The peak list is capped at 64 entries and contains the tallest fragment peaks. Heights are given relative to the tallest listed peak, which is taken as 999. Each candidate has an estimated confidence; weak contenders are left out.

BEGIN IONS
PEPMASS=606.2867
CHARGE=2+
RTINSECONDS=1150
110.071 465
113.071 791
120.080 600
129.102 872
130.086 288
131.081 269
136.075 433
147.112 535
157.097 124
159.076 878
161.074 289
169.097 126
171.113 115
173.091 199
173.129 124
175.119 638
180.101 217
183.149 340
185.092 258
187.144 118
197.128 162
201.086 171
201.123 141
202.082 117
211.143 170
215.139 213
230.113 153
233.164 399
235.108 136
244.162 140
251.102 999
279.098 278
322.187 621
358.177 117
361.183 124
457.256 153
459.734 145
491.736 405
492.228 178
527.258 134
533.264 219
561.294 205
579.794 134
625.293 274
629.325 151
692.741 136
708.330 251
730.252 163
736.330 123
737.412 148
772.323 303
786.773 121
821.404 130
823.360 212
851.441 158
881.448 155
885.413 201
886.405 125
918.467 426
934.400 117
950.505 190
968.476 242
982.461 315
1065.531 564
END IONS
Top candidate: SAAPLM(ox)TYGER
P(correct): 99%
Modifications: oxidation on M6
Molecular formula: C51H82N14O18S
Mass error: -5.3 ppm
Intensity explained: 29%
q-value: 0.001
Order not fixed by the main ion series: S1-A2, T7-Y8, G9-E10
Peak labels:
mz,ion
131.081,a2
136.075,imm Y
159.076,b2
175.119,y1
230.113,b3
358.177,internal PLM(ox)
361.183,y3
459.734,y8-CH4SO++
491.736,y8++
527.258,y9++
625.293,y5
708.330,y6-CH4SO
772.323,y6
885.413,y7
918.467,y8-CH4SO
982.461,y8

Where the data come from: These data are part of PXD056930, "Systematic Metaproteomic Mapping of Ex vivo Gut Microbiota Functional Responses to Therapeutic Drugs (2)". Sample conditions: organism: human gut metagenome; material: feces (ex vivo cultured gut microbiota). Digestion protease: trypsin. How were the spectra acquired? On Orbitrap Exploris 480, using HCD.